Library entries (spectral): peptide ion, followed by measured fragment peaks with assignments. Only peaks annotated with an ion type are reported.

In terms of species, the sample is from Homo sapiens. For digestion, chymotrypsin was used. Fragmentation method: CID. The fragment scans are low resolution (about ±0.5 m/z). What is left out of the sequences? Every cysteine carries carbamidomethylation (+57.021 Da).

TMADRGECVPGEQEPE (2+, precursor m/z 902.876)
604.4 | 249 [a6+]
733.4 | 47 [a7+]
761.4 | 49 [b7+]
767.4 | 24 [y7-H2O+]
768.4 | 29 [y7-NH3+]
781.1 | 170 [b14++]
785.4 | 964 [y7+]
786.4 | 444 [y7+ 13C]
867.5 | 384 [y8-NH3+]
868.5 | 39 [y8-NH3+ 13C]
884.4 | 52 [y8+]
921.4 | 48 [b8+]
922.4 | 21 [b8+ 13C]
1020.4 | 999 [b9+]
1021.4 | 574 [b9+ 13C]
1044.5 | 27 [y9+]
1045.5 | 19 [y9+ 13C]
1303.6 | 54 [b12+]
1304.6 | 38 [b12+ 13C]
1431.6 | 46 [b13+]
1432.6 | 48 [b13+ 13C]
1560.7 | 177 [b14+]
1561.7 | 181 [b14+ 13C]
Conf.: almost certain, 99%

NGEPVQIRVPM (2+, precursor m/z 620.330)
247.2 | 264 [y2+]
284.2 | 55 [b3-NH3+]
301.1 | 250 [b3+]
346.2 | 60 [y3+]
381.2 | 72 [b4-NH3+]
470.3 | 228 [y8++]
497.3 | 59 [b5+]
502.3 | 179 [y4+]
611.2 | 357 [parent-H2O++]
615.4 | 72 [y5+]
738.4 | 127 [b7+]
739.6 | 75 [b7+ 13C]
743.5 | 74 [y6+]
894.5 | 89 [b8+]
939.5 | 999 [y8+]
940.5 | 293 [y8+ 13C]
976.5 | 62 [b9-NH3+]
993.5 | 551 [b9+]
994.5 | 166 [b9+ 13C]
Conf.: almost certain, 99%

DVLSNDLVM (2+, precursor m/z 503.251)
150.1 | 189 [y1+]
187.2 | 43 [a2+]
215.1 | 63 [b2+]
249.1 | 83 [y2+]
328.2 | 38 [b3+]
362.2 | 23 [y3+]
415.1 | 82 [b4+]
459.1 | 31 [y4-H2O+]
477.2 | 35 [y4+]
494.1 | 234 [parent-H2O++]
529.3 | 24 [b5+]
644.3 | 40 [b6+]
678.4 | 63 [y6+]
757.3 | 202 [b7+]
758.3 | 26 [b7+ 13C]
791.4 | 93 [y7+]
838.4 | 82 [b8-H2O+]
839.4 | 153 [b8-NH3+]
840.3 | 46 [b8-NH3+ 13C]
856.4 | 999 [b8+]
857.4 | 198 [b8+ 13C]
Conf.: almost certain, 99%

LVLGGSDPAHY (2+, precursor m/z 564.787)
185.2 | 165 [a2+]
213.2 | 262 [b2+]
326.3 | 94 [b3+]
383.3 | 166 [b4+]
458.8 | 814 [y9++]
474.4 | 193 [b10++]
487.2 | 168 [y4+]
510.3 | 66 [b6-NH3+]
527.3 | 106 [b6+]
555.6 | 581 [parent-H2O++]
602.3 | 86 [y5+]
642.3 | 168 [b7+]
689.3 | 115 [y6+]
746.3 | 248 [y7+]
803.4 | 591 [y8+]
804.4 | 103 [y8+ 13C]
916.4 | 999 [y9+]
917.4 | 223 [y9+ 13C]
947.4 | 110 [b10+]
Conf.: almost certain, 99%